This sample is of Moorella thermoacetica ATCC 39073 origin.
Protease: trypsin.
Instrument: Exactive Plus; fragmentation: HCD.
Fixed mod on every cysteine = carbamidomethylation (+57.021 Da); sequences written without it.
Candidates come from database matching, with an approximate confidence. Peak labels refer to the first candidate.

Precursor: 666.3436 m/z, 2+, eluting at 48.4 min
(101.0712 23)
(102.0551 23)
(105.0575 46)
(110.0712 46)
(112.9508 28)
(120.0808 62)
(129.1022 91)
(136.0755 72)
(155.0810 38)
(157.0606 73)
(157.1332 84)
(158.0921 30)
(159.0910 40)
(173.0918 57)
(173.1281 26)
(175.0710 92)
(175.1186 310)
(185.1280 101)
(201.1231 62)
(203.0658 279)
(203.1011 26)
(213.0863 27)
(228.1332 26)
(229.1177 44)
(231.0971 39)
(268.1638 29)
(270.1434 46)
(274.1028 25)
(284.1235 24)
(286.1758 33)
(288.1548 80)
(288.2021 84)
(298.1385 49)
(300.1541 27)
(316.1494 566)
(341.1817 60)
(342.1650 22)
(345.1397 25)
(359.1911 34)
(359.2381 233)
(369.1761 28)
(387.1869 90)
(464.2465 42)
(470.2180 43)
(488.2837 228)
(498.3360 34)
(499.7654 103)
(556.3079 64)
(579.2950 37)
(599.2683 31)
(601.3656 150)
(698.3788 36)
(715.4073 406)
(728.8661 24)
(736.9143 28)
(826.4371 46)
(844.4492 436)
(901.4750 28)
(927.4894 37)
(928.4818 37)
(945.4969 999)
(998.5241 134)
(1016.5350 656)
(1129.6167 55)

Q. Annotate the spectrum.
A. 175.1186: y1 +R, 288.2021: y2 +L, 359.2381: y3 +A, 488.2837: y4 +E, 601.3656: y5 +L, 715.4073: y6 +N, 844.4492: y7 +E, 945.4969: y8 +T, 1016.5350: y9 +A, 1129.6167: y10 +L, 203.0658: b2 +SD, 316.1494: b3 +L, 387.1869: b4 +A, 158.0921: y1-NH3, 698.3788: y6-NH3, 826.4371: y7-H2O, 927.4894: y8-H2O, 464.2465: y8-H2O^2, 998.5241: y9-H2O, 499.7654: y9-H2O^2, 556.3079: y10-H2O^2, 298.1385: b3-H2O, 369.1761: b4-H2O, 470.2180: b5-H2O, 599.2683: b6-H2O, 175.0710: a2, 288.1548: a3, 359.1911: a4, 155.0810: internal-AT-H2O, 157.1332: internal-LA-CO, 173.0918: internal-AT, 185.1280: internal-LA, 201.1231: internal-DL-CO, 203.1011: internal-TE-CO, 213.0863: internal-TE-H2O, 228.1332: internal-NL, 229.1177: internal-DL, 231.0971: internal-TE, 268.1638: internal-LAT-H2O, 286.1758: internal-LAT, 300.1541: internal-DLA, 345.1397: internal-TEN, 102.0551: imm(E)

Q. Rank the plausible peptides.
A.
1. SDLATENLEALR (prob. 99%)